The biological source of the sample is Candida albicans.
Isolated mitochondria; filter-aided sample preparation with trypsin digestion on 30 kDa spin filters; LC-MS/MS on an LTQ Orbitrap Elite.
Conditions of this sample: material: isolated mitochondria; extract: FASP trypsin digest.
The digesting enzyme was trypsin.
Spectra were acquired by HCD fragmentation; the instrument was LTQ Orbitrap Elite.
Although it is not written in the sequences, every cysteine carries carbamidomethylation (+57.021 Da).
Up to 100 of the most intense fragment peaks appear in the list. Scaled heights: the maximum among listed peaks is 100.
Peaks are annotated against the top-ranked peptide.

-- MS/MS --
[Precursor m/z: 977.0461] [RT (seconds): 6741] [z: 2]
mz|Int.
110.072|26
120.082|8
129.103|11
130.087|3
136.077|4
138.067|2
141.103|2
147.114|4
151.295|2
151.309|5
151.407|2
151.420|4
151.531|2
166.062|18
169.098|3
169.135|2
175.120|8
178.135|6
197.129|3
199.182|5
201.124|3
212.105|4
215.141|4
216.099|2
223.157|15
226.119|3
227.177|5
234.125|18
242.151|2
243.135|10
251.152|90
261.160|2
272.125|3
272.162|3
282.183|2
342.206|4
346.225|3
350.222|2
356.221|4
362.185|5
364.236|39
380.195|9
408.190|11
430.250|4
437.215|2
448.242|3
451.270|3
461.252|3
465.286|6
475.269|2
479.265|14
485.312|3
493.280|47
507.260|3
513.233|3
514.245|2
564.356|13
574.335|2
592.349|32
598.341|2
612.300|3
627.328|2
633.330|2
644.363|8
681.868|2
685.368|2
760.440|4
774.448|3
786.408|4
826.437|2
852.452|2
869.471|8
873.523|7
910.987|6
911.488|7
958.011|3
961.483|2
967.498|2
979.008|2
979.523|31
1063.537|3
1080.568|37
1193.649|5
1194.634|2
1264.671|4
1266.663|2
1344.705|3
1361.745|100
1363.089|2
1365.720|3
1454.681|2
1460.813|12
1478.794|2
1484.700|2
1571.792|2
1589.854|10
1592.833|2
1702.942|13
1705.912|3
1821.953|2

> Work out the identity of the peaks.
110.072,immonium H
141.103,int PA-CO
169.098,int PA
169.135,int VP-CO
175.120,y1+
197.129,int VP
212.105,int PN
215.141,int LE-CO
223.157,a2+
226.119,int PQ
243.135,int LE
251.152,b2+
282.183,int PAL
342.206,int LEV
346.225,b3-H2O+
362.185,int HLE-H2O
364.236,b3+
380.195,int HLE
437.215,int PNPQ
465.286,a4+
475.269,b4-H2O+
479.265,int HLEV
493.280,b4+
564.356,a5+
574.335,b5-H2O+
592.349,b5+
627.328,y5-NH3+
644.363,y5+
760.440,b7+
852.452,y7-NH3+
869.471,y7+
873.523,b8+
1063.537,y9-NH3+
1080.568,y9+
1193.649,y10+
1361.745,y12+
1460.813,y13+
1589.854,y14+
1702.942,y15+

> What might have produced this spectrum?
LHLEVPALPNPQPVCIR
Estimated confidence: 99%

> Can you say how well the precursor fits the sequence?
Calculated m/z: 977.0406; error: +5.7 ppm.

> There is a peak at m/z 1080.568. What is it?
Ion: y9+. m/z: 1080.568. Corresponds to the last 9 residues (PNPQPVCIR), charge 1+.